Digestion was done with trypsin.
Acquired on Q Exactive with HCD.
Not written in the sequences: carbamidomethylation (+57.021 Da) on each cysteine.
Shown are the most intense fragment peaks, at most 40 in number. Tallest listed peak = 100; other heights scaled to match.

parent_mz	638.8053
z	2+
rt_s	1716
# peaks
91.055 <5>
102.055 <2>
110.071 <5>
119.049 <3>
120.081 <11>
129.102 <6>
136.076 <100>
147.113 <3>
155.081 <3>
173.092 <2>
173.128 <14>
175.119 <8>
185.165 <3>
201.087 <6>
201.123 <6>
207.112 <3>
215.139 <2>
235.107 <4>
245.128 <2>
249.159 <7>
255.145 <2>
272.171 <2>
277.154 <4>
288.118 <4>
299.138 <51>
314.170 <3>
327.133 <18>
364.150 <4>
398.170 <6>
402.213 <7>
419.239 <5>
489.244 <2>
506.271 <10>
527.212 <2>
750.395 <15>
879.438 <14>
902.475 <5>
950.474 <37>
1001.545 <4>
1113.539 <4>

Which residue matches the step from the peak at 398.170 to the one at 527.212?
The spacing comes out at 129.042. That corresponds to glutamate (E), residue mass 129.043.

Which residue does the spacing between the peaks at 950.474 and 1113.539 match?
Delta = 163.065; match: tyrosine (Y) (residue mass 163.063).

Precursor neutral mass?
Taking the proton mass 1.00728 off the m/z and then multiplying by 2 gives 1275.596 Da.

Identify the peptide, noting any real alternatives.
{"YYAEIMSPFR": 0.98}

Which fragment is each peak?
175.119 y1; 419.239 y3; 506.271 y4; 750.395 y6; 879.438 y7; 950.474 y8; 1113.539 y9; 327.133 b2; 398.170 b3; 527.212 b4; 402.213 y3-NH3; 489.244 y4-NH3; 299.138 a2; 173.092 int AE-CO; 201.087 int AE; 207.112 int YA-CO; 235.107 int YA; 245.128 int PF; 314.170 int AEI; 364.150 int YAE; 102.055 E immonium; 120.081 F immonium; 136.076 Y immonium

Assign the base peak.
m/z 136.076 is identified as Y immonium, representing the immonium ion of tyrosine.